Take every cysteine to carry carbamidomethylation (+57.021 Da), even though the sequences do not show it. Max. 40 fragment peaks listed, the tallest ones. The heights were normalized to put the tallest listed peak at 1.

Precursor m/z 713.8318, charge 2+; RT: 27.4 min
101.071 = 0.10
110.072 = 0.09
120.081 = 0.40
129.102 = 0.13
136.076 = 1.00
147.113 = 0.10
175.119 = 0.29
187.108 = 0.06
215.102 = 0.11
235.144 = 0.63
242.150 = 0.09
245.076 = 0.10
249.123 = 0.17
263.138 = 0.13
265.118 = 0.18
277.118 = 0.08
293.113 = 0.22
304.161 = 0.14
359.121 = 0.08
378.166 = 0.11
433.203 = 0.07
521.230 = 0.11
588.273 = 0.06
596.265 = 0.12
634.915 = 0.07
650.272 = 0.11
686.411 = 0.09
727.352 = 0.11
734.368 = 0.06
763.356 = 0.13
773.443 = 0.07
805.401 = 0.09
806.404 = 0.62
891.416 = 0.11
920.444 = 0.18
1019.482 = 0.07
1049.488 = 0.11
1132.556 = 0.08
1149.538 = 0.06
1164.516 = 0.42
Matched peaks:
immonium Y: 136.076
y1: 175.119
int(VD-CO): 187.108
int(VD): 215.102
a2: 235.144
int(DE): 245.076
b2: 263.138
int(YE-CO): 265.118
int(YE): 293.113
y2: 304.161
int(DEN): 359.121
b3: 378.166
y3: 433.203
y4: 596.265
y6: 806.404
y7: 920.444
y8: 1049.488
y9: 1164.516
Candidate: YVDENPLYEER (very strong, 99%)
Modified residues: none
Chemical formula: C63H91N15O23
Calculated monoisotopic mass: 1425.6412 Da
Explained intensity: 66%
Bond coverage: 8 of 10
Source protein: Zinc finger protein 318 (ZNF318, Q5VUA4)
Taxon: Homo sapiens
Order taken from the database: Y1-V2, P6-L7

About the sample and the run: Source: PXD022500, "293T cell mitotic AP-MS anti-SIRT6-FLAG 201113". This sample is of Homo sapiens origin. Conditions of this sample: strain: HEK293T; material: cells; treatment: paclitaxel (mitotic arrest); time: mitosis; medium: DMEM with 10% fetal bovine serum; extract: anti-FLAG immunoprecipitation, in-gel digest. Cleavage enzyme: trypsin. Note that the data were acquired on Q Exactive HF with HCD fragmentation.